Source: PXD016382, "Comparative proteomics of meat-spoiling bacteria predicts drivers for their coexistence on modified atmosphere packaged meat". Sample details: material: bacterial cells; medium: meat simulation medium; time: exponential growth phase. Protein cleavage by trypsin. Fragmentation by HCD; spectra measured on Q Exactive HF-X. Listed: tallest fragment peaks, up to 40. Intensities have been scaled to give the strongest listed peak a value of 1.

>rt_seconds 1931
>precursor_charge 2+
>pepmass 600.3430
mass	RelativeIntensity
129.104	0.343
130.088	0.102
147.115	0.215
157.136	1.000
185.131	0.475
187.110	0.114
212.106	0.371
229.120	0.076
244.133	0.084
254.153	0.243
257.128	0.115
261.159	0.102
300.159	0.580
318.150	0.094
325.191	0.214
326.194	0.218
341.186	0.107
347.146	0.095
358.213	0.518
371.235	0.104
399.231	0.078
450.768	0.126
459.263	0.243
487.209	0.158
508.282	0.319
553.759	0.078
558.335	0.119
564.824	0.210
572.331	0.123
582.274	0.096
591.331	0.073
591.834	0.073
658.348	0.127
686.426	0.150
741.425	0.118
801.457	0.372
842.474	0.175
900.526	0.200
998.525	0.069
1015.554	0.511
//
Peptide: ALDVDKVTPNK
P(correct): 0.99
Modified residues: none
Formula: C52H90N14O18
Monoisotopic mass: 1198.6558 Da
Bond coverage: 10 of 10
Order not shown by the fragments: none
Interpreted peaks: 147.12 = y1; 261.16 = y2; 358.21 = y3; 459.26 = y4; 558.34 = y5; 686.43 = y6; 801.46 = y7; 900.53 = y8; 450.77 = y8^2; 1015.55 = y9; 508.28 = y9^2; 564.82 = y10^2; 185.13 = b2; 300.16 = b3; 399.23 = b4; 741.43 = b7; 842.47 = b8; 129.10 = y1-18; 130.09 = y1-17; 244.13 = y2-17; 341.19 = y3-17; 998.53 = y9-17; 157.14 = a2; 371.24 = a4; 591.83 = prec-17^2; 212.11 = int. PN; 229.12 = int. LD